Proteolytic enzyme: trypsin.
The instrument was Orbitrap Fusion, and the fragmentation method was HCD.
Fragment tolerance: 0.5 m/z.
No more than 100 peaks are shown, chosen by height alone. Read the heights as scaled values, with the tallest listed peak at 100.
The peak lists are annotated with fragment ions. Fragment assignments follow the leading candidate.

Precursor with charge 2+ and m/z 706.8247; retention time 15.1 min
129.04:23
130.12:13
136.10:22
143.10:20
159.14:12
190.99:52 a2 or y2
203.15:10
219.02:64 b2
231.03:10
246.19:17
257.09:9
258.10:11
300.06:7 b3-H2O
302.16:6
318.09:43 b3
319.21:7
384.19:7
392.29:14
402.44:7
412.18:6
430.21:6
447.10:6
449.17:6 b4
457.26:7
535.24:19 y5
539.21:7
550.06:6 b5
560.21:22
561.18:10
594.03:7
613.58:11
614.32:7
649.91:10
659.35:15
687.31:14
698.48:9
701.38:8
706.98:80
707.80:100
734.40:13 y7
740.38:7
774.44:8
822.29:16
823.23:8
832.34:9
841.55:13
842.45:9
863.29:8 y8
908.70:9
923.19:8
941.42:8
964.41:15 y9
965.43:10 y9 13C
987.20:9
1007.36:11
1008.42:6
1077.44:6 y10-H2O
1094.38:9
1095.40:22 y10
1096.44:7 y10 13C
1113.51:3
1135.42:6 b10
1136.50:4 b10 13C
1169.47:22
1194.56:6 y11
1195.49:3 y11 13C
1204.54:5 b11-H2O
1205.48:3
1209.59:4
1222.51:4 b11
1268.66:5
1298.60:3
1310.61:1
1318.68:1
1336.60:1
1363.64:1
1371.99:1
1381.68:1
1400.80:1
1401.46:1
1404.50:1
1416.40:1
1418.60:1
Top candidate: SMVMTEAQKESTA 99%
Modified residues: none; Calculated mass: 1411.6323 Da; Mass error: +1.8 ppm; Backbone bonds with an ion: 8 of 12; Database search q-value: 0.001; Termini: one end was not made by the enzyme; Residues whose order the peaks leave open: S1-M2, A7-Q8, K9-E10, T12-A13